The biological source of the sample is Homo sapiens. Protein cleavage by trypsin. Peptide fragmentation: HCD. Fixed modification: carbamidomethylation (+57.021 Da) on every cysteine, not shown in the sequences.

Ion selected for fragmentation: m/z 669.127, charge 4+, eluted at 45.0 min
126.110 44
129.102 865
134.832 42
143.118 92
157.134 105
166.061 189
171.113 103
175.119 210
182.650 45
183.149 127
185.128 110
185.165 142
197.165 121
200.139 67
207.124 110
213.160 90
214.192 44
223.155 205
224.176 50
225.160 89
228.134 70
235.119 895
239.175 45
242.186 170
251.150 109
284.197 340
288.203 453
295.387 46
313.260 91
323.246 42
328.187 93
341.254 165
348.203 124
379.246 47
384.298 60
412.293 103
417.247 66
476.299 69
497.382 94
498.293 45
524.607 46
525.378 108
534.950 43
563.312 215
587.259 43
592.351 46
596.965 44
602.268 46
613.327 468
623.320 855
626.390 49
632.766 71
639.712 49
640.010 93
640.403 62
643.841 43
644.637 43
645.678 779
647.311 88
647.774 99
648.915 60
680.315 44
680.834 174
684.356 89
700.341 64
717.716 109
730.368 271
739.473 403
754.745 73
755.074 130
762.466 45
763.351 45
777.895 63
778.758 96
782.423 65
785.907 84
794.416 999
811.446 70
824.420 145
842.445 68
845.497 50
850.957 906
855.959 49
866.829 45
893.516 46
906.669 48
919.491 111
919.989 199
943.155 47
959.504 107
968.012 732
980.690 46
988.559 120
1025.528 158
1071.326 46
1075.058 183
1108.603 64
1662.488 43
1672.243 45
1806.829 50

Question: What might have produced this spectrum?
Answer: KLVAIVDPHIKVDSGYRVHEELR [almost certain]

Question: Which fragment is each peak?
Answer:
y1: 175.119
y2: 288.203
y3: 417.247
y6: 782.423
y10++: 623.320
y11++: 680.834
y12++: 730.368
y13++: 794.416
y14++: 850.957
y15++: 919.491
y15+++: 613.327
y16++: 968.012
y16+++: 645.678
y17++: 1025.528
y18++: 1075.058
y19+++: 754.745
y21+++: 811.446
b2: 242.186
b3: 341.254
b4: 412.293
b5: 525.378
b7: 739.473
y13-NH3++: 785.907
y14-NH3++: 842.445
y16-NH3++: 959.504
b2-H2O: 224.176
b2-NH3: 225.160
b3-H2O: 323.246
a2: 214.192
a3: 313.260
a4: 384.298
a5: 497.382
int(VA-CO): 143.118
int(AI-CO): 157.134
int(VA): 171.113
int(AI): 185.128
int(LV-CO): 185.165
int(PH-CO): 207.124
int(LV): 213.160
int(HI-CO): 223.155
int(PH): 235.119
int(HI): 251.150
int(LVA): 284.197
int(IVD): 328.187
int(PHI): 348.203
int(HIK): 379.246
int(PHIK): 476.299
y19+++ 13C: 755.074
y15++ 13C: 919.989

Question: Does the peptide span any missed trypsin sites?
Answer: missed=3; after K1, K11 and R17.